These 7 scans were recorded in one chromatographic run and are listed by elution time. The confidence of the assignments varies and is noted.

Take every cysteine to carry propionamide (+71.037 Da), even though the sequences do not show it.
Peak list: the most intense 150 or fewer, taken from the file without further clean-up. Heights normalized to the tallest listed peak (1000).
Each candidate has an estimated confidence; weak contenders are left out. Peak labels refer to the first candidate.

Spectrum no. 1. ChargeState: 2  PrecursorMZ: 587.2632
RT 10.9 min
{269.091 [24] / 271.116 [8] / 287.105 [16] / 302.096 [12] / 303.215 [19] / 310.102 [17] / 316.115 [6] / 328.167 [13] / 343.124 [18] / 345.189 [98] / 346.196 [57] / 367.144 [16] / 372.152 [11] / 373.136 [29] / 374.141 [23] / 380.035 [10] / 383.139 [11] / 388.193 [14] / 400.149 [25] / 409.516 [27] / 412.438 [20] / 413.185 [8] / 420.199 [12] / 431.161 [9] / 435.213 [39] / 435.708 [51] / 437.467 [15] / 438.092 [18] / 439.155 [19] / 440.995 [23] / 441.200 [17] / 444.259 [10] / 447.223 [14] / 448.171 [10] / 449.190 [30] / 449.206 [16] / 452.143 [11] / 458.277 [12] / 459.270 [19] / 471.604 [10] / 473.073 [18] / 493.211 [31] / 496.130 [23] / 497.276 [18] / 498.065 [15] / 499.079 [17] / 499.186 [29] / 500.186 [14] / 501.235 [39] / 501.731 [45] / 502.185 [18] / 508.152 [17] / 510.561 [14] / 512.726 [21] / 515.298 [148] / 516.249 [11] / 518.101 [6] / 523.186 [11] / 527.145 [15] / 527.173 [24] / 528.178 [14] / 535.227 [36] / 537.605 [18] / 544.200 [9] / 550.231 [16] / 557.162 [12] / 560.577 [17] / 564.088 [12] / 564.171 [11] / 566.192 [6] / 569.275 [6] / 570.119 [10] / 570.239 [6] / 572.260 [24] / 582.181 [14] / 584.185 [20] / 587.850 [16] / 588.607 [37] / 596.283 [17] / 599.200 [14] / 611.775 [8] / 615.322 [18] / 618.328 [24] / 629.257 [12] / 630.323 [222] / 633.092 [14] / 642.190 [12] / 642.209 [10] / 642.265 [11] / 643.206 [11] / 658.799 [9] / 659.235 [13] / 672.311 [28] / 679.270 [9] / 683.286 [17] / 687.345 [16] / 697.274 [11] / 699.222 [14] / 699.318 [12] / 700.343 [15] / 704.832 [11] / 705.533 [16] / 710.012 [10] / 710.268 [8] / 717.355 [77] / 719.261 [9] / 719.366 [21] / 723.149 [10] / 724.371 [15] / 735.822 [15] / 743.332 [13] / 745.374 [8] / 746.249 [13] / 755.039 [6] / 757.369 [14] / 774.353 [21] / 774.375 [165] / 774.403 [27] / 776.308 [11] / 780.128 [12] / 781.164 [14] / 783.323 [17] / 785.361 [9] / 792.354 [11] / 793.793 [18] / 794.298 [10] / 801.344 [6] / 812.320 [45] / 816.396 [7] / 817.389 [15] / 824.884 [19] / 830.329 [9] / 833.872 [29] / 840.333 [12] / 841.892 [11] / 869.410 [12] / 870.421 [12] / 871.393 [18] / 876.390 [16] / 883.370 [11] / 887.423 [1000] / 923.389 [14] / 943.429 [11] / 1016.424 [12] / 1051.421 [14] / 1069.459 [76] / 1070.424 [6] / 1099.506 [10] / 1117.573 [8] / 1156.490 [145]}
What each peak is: 515.298 y4, 630.323 y5, 887.423 y7, 287.105 b2, 544.200 b4, 659.235 b5, 497.276 y4-18, 869.410 y7-18, 435.213 y7-18^2, 435.708 y7-17^2, 269.091 b2-18, 527.173 b4-17, 642.209 b5-17, 373.136 internal EQD, 528.178 b4-17 M+1, 870.421 y7-18 M+1
Call: (ac)-M(ox)PEQDKDPR
Conf.: 0.45

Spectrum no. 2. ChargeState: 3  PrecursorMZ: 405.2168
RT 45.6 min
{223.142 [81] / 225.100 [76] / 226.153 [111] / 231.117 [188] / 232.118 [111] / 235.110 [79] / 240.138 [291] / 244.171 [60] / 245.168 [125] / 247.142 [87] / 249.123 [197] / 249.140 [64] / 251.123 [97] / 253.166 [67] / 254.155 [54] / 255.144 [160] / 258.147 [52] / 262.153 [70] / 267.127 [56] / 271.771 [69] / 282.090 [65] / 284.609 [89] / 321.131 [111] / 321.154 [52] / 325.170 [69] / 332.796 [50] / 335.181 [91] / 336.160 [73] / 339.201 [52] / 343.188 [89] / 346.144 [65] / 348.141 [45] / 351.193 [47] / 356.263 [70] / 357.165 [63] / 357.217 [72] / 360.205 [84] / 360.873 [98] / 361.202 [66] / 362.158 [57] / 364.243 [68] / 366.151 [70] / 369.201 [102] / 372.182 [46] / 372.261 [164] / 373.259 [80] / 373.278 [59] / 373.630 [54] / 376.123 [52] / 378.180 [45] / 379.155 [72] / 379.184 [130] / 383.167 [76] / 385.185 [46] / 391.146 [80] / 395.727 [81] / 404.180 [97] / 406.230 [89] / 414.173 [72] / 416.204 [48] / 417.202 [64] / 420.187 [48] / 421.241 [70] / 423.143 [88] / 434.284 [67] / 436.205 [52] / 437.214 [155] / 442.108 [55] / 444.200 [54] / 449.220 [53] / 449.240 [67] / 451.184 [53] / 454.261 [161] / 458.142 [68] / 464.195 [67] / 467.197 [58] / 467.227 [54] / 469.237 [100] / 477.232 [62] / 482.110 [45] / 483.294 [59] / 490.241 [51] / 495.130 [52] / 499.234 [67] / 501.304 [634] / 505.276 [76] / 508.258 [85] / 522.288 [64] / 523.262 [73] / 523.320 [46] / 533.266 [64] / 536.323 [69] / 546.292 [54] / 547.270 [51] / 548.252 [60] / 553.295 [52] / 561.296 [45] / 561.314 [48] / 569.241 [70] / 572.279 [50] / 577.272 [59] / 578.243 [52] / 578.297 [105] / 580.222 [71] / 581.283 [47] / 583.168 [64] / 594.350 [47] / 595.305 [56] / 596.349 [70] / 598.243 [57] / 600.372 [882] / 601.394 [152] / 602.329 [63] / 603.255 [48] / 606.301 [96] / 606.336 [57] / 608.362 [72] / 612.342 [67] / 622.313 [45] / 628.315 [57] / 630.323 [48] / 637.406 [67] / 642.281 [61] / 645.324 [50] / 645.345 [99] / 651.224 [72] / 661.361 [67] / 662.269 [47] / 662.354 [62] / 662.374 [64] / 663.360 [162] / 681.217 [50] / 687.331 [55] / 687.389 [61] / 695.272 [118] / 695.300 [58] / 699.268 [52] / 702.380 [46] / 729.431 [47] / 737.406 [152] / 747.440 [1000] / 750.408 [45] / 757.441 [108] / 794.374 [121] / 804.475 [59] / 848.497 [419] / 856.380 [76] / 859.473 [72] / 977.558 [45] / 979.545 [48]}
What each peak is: 372.261 y3, 501.304 y4, 600.372 y5, 747.440 y6, 366.151 b3, 467.197 b4, 226.153 y2-18, 483.294 y4-18, 729.431 y6-18, 348.141 b3-18, 477.232 internal TFVE
Call: SMFTFVEKPK
Conf.: 0.99
Modified residues: none
Precursor error: +6.0 ppm
Intensity explained: 23%
Protein: Synaptopodin (SYNPO, Q8N3V7)
Stretches of unproven order: S1-F3, K8-K10

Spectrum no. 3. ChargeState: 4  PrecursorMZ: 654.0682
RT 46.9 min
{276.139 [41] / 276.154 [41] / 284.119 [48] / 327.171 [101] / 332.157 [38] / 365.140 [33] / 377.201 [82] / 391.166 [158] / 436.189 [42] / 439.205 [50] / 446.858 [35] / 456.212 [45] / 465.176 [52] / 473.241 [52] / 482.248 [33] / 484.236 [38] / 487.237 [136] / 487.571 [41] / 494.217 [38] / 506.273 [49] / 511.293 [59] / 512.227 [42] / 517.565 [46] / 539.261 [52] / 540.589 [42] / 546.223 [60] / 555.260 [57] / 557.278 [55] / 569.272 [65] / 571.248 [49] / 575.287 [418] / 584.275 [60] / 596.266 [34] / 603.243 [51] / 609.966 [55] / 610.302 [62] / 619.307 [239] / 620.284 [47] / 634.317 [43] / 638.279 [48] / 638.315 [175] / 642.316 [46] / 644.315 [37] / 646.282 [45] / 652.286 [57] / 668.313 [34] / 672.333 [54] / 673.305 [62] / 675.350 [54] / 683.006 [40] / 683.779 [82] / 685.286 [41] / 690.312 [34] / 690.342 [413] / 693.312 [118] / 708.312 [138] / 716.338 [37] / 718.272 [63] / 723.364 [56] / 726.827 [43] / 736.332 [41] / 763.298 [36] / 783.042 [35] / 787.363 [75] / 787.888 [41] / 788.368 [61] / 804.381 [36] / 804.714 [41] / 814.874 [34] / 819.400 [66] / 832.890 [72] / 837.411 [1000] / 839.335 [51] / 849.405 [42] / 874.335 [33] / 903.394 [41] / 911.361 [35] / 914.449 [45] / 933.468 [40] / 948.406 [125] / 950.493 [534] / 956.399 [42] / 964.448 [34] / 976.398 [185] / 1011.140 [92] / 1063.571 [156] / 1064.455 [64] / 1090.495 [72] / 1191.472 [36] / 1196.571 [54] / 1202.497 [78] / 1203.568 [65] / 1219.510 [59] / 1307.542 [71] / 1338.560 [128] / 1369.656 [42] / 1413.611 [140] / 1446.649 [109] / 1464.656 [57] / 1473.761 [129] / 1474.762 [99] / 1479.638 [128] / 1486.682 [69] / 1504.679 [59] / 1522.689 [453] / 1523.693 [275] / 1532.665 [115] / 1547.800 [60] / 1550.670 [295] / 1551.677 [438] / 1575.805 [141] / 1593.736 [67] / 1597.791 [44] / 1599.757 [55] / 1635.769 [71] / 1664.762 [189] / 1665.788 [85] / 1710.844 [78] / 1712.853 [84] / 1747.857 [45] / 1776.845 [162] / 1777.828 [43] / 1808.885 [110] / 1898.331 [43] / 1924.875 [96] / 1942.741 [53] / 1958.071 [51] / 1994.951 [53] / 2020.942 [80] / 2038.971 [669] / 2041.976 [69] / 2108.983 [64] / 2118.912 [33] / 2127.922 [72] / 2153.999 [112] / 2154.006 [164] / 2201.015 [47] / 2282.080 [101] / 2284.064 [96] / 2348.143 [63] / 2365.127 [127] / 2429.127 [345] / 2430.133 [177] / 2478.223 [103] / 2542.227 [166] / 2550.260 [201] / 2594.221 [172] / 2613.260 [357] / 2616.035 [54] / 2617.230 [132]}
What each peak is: 276.154 y2, 377.201 y3, 619.307 y5, 690.342 y6, 837.411 y7, 950.493 y8, 1063.571 y9, 1473.761 y12, 2038.971 y17, 2153.999 y18, 2282.080 y19, 2429.127 y20, 2542.227 y21, 575.287 b5, 672.333 b6, 787.363 b7, 620.284 b11^2, 1413.611 b12, 1550.670 b13, 517.565 b13^3, 555.260 b14^3, 1776.845 b15, 1994.951 b17, 2108.983 b18, 673.305 y6-17, 819.400 y7-18, 933.468 y8-17, 1808.885 y15-18, 1924.875 y16-17, 2020.942 y17-18, 2365.127 y20-64, 2478.223 y21-64, 557.278 b5-18, 723.364 b7-64, 1486.682 b13-64, 1532.665 b13-18, 1599.757 b14-64, 1712.853 b15-64, 1522.689 a13, 2613.260 precursor, 276.139 internal M(ox)K, 391.166 internal M(ox)KD, 456.212 internal KDPD, 465.176 internal PDDH, 512.227 internal HTVC, 788.368 b7 M+1, 1474.762 y12 M+1, 1523.693 a13 M+1, 1551.677 b13 M+1, 2430.133 y20 M+1
Call: AIM(ox)KDPDDHTVCHLLFANQTEK
Conf.: 0.99
Modified residues: oxidation on M3
Precursor error: +2.8 ppm
Intensity explained: 57%
Protein: NADH-cytochrome b5 reductase 3 (CYB5R3, P00387)
Stretches of unproven order: D8-T10, E21-K22

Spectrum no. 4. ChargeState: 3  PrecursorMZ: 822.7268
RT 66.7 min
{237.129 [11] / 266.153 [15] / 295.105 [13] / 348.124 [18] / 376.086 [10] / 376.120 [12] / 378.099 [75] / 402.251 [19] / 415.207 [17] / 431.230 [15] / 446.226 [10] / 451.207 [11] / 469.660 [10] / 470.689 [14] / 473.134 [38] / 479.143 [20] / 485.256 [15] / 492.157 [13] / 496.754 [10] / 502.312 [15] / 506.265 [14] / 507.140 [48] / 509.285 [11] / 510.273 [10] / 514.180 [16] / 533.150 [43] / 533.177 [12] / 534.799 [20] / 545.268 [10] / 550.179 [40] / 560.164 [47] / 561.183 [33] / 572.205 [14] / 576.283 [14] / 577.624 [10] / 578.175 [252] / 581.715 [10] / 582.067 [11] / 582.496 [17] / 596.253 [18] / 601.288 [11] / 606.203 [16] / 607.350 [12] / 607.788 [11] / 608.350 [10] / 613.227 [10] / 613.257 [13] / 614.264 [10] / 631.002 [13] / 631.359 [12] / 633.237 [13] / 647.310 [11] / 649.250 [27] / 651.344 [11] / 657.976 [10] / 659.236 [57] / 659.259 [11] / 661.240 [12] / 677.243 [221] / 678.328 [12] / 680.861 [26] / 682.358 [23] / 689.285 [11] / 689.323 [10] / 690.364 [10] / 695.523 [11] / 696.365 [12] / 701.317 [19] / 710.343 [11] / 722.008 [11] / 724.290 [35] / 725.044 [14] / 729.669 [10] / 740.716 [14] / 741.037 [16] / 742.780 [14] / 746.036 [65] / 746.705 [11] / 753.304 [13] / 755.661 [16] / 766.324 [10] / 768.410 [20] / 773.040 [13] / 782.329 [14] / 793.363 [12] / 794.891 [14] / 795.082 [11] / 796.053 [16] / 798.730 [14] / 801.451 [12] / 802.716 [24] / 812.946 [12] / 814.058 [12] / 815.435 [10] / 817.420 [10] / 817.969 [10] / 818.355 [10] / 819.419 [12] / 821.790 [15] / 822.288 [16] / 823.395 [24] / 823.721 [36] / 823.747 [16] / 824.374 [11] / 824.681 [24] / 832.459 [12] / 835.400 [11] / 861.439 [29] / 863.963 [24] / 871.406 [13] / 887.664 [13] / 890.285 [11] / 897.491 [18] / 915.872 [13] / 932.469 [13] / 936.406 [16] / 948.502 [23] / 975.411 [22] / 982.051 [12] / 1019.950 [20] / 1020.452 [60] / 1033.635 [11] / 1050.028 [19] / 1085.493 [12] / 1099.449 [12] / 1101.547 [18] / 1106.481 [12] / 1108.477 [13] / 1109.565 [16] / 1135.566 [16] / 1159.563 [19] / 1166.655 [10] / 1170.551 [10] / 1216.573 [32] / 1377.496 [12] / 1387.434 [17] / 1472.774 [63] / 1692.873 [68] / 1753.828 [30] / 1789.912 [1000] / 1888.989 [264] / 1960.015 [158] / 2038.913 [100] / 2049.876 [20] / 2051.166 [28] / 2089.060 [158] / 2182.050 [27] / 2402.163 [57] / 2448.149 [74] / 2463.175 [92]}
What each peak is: 607.350 y5, 1159.563 y10, 1472.774 y13, 1692.873 y15, 1789.912 y16, 1888.989 y17, 1960.015 y18, 2089.060 y19, 746.036 y20^3, 378.099 b3, 507.140 b4, 578.175 b5, 677.243 b6, 514.180 b5-64, 560.164 b5-18, 659.236 b6-18, 479.143 a4, 550.179 a5, 649.250 a6, 348.124 internal M(ox)EA, 431.230 internal PGYL
Call: DDM(ox)EAVPGYLSLHQTADVM(ox)TLK
Conf.: 0.90
Modified residues: oxidation on M3 and oxidation on M19
Precursor error: +5.3 ppm
Intensity explained: 54%
Protein: Small G protein signaling modulator 1 (SGSM1, Q2NKQ1)
Stretches of unproven order: G8-Y9, L10-L12, H13-D17, V18-K22

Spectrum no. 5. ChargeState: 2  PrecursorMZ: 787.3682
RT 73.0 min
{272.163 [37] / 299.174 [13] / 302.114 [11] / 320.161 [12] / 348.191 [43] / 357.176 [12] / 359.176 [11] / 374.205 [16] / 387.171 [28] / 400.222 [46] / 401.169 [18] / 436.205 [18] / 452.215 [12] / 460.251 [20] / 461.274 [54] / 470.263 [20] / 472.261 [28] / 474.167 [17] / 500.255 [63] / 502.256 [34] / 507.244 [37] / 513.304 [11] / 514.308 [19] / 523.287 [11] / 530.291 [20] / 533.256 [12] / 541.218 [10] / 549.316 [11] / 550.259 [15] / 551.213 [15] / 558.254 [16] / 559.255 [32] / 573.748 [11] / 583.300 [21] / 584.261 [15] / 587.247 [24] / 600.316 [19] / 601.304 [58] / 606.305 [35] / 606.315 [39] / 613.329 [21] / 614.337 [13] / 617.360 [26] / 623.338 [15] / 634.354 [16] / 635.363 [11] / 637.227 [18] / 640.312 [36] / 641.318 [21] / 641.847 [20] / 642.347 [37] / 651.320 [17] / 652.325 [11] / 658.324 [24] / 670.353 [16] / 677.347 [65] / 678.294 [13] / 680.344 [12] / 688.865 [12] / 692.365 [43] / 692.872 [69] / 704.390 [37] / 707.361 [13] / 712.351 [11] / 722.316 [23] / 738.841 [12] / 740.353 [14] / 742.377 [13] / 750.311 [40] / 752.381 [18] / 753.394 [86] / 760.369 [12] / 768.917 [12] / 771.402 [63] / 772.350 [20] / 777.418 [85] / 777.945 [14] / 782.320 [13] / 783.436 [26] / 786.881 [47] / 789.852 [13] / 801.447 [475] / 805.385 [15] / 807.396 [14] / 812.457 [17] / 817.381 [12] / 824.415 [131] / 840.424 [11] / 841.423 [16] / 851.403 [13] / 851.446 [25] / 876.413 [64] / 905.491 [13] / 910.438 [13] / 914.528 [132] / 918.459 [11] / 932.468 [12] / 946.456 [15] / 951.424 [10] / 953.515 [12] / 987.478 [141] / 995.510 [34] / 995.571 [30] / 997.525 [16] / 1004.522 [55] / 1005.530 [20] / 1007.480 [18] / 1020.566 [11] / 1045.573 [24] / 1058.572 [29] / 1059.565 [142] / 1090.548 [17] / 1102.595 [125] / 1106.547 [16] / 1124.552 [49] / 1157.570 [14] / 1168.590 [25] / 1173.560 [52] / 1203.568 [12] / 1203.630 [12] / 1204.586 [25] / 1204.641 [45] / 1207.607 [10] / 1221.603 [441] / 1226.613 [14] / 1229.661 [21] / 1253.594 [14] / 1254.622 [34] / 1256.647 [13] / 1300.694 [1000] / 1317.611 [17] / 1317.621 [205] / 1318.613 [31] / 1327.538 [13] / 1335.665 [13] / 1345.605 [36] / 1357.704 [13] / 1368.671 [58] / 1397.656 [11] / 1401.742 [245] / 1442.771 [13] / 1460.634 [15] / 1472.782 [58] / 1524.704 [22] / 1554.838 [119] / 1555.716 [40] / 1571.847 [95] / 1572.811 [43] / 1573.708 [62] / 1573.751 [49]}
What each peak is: 436.205 y4, 507.244 y5, 606.305 y6, 677.347 y7, 824.415 y8, 987.478 y9, 1173.560 y10, 1345.605 y12, 1460.634 y13, 401.169 b4, 587.247 b5, 750.311 b6, 807.396 y8-17, 559.255 a5, 722.316 a6
Call: IDGDWYFAVADSSK
Conf.: 0.90
Modified residues: none
Precursor error: +7.8 ppm
Intensity explained: 10%
Protein: Leucine-rich repeat LGI family member 3 (LGI3, Q8N145)
Stretches of unproven order: G3-D4, D11-K14

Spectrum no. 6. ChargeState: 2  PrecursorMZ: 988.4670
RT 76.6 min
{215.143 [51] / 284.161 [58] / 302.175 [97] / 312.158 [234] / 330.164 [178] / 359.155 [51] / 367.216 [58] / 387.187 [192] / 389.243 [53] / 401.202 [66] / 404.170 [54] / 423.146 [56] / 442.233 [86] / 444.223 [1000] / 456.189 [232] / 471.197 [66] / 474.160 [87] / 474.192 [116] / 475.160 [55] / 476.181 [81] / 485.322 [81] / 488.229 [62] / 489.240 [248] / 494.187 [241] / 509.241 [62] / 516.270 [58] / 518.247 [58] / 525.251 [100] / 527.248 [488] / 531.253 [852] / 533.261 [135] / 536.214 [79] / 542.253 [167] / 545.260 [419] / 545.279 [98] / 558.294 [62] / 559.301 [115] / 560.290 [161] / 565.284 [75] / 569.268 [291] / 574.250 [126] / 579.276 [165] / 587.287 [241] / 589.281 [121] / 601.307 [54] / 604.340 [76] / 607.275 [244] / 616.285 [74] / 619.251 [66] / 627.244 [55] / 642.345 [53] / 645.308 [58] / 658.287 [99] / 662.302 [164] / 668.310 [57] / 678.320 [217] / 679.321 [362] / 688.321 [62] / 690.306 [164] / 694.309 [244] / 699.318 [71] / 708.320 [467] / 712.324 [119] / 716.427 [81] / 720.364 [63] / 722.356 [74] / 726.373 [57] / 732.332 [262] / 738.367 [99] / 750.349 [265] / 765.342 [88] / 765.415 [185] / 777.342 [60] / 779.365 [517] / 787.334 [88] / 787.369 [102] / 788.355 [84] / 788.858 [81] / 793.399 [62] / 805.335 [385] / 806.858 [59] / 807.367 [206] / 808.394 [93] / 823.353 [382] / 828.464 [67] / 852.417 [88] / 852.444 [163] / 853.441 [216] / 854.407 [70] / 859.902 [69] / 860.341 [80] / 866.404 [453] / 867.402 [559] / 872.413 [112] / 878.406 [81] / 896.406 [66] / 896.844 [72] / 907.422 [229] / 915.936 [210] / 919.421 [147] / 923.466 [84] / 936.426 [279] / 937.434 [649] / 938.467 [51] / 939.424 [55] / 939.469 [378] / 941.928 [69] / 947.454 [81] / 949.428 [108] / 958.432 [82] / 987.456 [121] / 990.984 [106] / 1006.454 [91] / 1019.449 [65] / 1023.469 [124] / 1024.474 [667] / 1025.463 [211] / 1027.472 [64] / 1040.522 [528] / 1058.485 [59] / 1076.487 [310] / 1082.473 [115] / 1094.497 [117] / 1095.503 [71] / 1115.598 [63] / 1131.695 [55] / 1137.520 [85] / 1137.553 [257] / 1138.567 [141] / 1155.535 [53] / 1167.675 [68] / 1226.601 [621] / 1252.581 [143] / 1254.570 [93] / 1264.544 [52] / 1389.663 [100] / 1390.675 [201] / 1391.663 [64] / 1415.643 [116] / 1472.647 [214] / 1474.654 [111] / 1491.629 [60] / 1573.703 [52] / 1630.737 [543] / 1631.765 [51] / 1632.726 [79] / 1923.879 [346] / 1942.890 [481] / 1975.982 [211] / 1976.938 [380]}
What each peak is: 389.243 y3, 765.415 y7, 852.444 y8, 939.469 y9, 1040.522 y10, 1226.601 y11, 1389.663 y12, 859.902 y15^2, 474.192 b4, 587.287 b5, 750.349 b6, 936.426 b7, 793.399 y14-18^2, 456.189 b4-18, 569.268 b5-18, 732.332 b6-18, 1019.449 b8-18, 722.356 a6
Call: AWDTLYWTSSTTSSITR
Conf.: 0.90
Modified residues: none
Precursor error: -6.5 ppm
Intensity explained: 16%
Protein: Low-density lipoprotein receptor-related protein 1B (LRP1B, Q9NZR2)
Stretches of unproven order: A1-W2, D3-T4, T11-S14, I15-R17

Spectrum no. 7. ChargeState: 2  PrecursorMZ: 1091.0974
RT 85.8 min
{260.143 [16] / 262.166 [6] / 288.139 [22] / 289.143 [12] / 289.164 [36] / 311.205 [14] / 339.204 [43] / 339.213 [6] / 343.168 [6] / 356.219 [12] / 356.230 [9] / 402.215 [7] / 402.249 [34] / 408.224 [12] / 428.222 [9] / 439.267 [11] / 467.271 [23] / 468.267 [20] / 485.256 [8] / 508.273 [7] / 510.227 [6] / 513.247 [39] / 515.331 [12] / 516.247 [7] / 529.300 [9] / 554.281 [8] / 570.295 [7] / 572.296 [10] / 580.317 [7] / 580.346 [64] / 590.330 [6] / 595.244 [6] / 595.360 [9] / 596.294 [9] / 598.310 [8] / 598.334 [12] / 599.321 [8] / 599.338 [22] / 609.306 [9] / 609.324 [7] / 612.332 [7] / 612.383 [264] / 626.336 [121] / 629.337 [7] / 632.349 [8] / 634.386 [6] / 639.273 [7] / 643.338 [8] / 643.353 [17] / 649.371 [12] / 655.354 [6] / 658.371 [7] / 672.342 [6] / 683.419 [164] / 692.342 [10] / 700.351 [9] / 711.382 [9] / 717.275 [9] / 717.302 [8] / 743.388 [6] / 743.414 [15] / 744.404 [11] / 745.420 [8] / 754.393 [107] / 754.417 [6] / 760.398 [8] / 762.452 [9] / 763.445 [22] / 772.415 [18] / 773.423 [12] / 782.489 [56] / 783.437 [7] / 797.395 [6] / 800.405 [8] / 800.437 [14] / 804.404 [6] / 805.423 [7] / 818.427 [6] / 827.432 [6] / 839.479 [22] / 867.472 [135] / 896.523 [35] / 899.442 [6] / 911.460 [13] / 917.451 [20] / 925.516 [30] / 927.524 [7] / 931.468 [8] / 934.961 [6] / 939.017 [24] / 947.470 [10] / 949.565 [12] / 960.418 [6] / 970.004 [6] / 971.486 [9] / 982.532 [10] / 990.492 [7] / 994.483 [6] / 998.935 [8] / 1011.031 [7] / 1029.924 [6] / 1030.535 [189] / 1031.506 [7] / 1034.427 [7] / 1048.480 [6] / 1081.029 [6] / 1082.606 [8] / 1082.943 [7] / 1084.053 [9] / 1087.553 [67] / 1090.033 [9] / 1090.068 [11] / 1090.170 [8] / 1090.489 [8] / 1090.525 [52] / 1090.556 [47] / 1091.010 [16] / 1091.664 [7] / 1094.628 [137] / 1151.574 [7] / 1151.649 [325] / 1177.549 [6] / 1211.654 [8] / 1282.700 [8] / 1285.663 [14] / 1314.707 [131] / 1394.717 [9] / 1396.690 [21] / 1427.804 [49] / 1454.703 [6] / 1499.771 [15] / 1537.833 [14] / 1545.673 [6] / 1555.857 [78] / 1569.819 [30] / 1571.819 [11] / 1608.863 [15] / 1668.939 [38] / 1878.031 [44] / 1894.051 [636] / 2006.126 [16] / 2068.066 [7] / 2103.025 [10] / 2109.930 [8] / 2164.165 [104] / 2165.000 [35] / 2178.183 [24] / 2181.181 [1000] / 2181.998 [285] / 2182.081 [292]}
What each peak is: 289.164 y2, 402.249 y3, 515.331 y4, 612.383 y5, 683.419 y6, 782.489 y7, 896.523 y8, 1094.628 y10, 1151.649 y11, 1314.707 y12, 1427.804 y13, 1555.857 y14, 1668.939 y15, 1894.051 y17, 288.139 b2, 513.247 b4, 626.336 b5, 754.393 b6, 867.472 b7, 1030.535 b8, 1087.553 b9, 1285.663 b11, 1569.819 b14, 595.360 y5-17, 1537.833 y14-18, 939.017 y17-17^2, 609.306 b5-17, 260.143 a2, 485.256 a4, 598.334 a5, 839.479 a7, 2181.181 precursor, 339.204 internal LPQ, 580.346 internal PQIQL
Call: CLPQIQLYGPTNVAPIINR
Conf.: 0.99
Modified residues: only the fixed ones
Precursor error: +1.2 ppm
Intensity explained: 67%
Protein: Copine-6 (CPNE6, O95741)
Stretches of unproven order: C1-L2, P3-Q4, P10-T11, N18-R19

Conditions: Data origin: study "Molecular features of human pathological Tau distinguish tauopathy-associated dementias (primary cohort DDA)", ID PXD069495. Species: Homo sapiens. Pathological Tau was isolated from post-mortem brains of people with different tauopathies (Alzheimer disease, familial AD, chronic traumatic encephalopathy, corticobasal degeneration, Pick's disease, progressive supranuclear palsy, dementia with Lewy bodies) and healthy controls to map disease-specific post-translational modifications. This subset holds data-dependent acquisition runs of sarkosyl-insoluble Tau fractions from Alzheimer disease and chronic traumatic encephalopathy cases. Conditions of this sample: material: cerebral cortex; clinical group: chronic traumatic encephalopathy; extract: sarkosyl-insoluble fraction. Digestion enzyme: trypsin. Mass spectrometer used: timsTOF Pro.